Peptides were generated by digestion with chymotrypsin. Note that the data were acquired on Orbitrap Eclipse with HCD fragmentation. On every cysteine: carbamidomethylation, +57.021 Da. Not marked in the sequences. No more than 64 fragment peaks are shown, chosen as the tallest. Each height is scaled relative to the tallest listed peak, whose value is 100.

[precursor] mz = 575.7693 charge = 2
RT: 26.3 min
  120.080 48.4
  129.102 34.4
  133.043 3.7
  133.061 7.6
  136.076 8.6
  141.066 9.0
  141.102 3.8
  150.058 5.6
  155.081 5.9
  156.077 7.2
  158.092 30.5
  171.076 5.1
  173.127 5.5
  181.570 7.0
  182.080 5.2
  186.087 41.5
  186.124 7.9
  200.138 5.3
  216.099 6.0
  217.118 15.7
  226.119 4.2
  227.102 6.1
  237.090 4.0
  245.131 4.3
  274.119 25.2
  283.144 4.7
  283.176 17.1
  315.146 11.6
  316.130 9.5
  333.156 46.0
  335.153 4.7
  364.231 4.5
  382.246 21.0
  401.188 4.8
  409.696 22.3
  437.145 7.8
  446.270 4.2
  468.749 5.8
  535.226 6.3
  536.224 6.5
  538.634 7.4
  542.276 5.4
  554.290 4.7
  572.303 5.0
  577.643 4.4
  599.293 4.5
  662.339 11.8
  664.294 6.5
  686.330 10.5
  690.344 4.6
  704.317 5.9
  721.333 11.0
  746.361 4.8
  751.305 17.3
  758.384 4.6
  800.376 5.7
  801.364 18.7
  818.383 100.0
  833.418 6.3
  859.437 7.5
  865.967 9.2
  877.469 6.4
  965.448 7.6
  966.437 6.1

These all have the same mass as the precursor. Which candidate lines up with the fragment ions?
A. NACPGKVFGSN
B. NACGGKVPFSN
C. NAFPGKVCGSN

Answer: C (NAFPGKVCGSN). b and y ion matches: 3 for A, 3 for B and 8 for C.

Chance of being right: 99%
Matched peaks:
133.061,y1
437.145,y4
721.333,y7
818.383,y8
409.696,y8^2+
965.448,y9
186.087,b2
333.156,b3
800.376,y8-H2O
801.364,y8-NH3
401.188,y8-NH3^2+
315.146,b3-H2O
316.130,b3-NH3
158.092,a2
155.081,internal-PG
186.124,internal-GK
245.131,internal-FP
283.176,internal-PGK
382.246,internal-PGKV
542.276,internal-PGKVC
599.293,internal-PGKVCG
120.080,Imm-F
133.043,Imm-C(cam)